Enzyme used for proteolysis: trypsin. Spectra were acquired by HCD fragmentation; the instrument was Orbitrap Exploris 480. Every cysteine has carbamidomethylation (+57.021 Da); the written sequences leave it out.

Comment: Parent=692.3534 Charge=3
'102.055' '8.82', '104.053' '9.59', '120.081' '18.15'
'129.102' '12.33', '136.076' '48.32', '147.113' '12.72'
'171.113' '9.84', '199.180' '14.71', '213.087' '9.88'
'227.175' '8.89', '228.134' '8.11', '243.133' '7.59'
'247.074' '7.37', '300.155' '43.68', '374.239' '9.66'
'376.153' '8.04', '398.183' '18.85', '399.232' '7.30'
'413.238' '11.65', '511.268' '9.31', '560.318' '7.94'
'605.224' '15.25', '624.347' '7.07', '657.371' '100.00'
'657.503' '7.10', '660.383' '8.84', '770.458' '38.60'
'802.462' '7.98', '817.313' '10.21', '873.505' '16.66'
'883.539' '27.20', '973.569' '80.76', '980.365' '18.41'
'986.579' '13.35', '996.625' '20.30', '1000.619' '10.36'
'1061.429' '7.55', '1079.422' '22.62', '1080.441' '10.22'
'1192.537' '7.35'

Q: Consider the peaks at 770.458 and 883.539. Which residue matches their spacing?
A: The gap is 113.081, which matches leucine or isoleucine (L/I), residue mass 113.084.

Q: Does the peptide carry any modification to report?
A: No, there is none to report.

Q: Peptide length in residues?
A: The peptide is 17 residues long.

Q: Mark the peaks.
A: immonium E = 102.055 | immonium M = 104.053 | y1-H2O = 129.102 | immonium Y = 136.076 | y1 = 147.113 | int LI-CO = 199.180 | int PD = 213.087 | int LI = 227.175 | int NI = 228.134 | b2 = 247.074 | y3 = 374.239 | int PWN = 398.183 | int LPWN = 511.268 | y4 = 560.318 | b5 = 605.224 | y5 = 657.371 | y6 = 770.458 | y7 = 883.539 | b8 = 980.365 | y8 = 996.625 | b9-H2O = 1061.429

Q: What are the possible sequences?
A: MDETQPDYVLILPWNIK, firm

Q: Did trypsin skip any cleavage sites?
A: Missed sites: 0.

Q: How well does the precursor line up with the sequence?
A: Taking 692.3554 as the calculated m/z, the error equals -3.0 ppm.

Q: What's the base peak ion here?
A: The m/z 657.371 peak is y5, meaning the last 5 residues (PWNIK), charge 1+.